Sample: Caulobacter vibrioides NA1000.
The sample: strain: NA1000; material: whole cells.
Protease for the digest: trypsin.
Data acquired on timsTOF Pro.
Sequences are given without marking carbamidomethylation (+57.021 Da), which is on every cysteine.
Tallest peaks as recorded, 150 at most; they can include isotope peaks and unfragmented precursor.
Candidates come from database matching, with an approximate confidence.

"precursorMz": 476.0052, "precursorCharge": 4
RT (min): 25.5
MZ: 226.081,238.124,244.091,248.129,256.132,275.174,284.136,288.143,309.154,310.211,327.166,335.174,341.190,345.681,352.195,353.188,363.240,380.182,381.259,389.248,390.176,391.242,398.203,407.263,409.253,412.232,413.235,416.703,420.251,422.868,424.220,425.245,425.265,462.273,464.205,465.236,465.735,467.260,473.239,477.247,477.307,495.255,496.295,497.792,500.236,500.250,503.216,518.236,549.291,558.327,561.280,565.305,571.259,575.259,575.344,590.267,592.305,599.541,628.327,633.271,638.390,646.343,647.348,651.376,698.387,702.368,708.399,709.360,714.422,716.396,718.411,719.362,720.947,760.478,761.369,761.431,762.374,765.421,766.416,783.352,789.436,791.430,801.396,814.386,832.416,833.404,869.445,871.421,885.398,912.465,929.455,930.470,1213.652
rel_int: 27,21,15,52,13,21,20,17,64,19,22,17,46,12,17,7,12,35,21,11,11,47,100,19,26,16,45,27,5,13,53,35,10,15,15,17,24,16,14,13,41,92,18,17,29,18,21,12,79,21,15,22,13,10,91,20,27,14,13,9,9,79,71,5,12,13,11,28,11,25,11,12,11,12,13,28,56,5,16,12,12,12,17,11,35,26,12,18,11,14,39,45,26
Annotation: 398.203 b5 | 495.255 b6 | 549.291 y5 | 646.343 y6 | 309.154 b4-H2O | 424.220 int PASAP | 341.190 y3 | 929.455 y9 | 832.416 y8 | 500.236 int PHAGH | 592.305 b7 | 416.703 y8++ | 327.166 b4 | 310.211 int PVL | 407.263 int PPVL | 465.236 y9++ | 412.232 y4 | 467.260 a6 | 761.369 y7 | 518.236 int PADPH | 814.386 y8-H2O
Top candidate: APASAPPPVLAPADPHAGHK
ID confidence: 0.99
Molecular formula: C86H133N25O24 | Theoretical neutral mass: 1899.9955 Da | Mass error: -2.0 ppm | Bond coverage: 11 of 19 | Species: Caulobacter vibrioides | Order taken from the database: A1-S4, P8-A11, G18-K20